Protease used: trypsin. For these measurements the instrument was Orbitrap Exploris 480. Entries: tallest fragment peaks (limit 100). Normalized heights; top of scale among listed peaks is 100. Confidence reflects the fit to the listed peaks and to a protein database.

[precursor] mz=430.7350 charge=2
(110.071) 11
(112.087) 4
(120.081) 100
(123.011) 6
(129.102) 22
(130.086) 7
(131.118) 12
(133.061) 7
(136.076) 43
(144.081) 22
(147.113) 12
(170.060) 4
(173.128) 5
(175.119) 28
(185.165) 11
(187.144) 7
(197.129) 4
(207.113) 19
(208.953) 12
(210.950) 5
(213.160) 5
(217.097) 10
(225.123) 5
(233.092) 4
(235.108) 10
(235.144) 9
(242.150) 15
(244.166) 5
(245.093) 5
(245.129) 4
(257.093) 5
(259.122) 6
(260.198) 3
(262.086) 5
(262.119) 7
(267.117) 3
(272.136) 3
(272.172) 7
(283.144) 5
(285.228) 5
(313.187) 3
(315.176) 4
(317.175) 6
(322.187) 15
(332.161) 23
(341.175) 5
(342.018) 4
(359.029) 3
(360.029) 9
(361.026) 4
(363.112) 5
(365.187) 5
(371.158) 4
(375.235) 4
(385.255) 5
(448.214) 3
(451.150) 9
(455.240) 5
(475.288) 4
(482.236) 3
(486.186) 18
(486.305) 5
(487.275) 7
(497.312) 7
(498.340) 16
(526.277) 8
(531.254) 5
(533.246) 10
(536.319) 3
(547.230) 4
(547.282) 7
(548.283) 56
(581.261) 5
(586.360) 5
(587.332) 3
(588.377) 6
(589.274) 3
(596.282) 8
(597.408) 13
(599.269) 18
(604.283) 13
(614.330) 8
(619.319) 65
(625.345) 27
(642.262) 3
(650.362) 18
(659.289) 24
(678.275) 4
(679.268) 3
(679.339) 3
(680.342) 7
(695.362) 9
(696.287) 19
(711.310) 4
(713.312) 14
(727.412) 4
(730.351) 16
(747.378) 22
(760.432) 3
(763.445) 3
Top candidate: IQAPEFR
Match probability: 0.95
Monoisotopic mass: 859.4552 Da
Precursor error: +0.3 ppm
Backbone bonds with an ion: 5 of 6
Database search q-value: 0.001
Precursor neutral mass: 859.455 Da
Ions assigned:
112.09	Imm-R-NH3
120.08	Imm-F
175.12	y1
225.12	b2-NH3
242.15	b2
313.19	b3
322.19	y2
365.19	y6-H2O^2
531.25	y4-NH3
548.28	y4
619.32	y5
730.35	y6-NH3
747.38	y6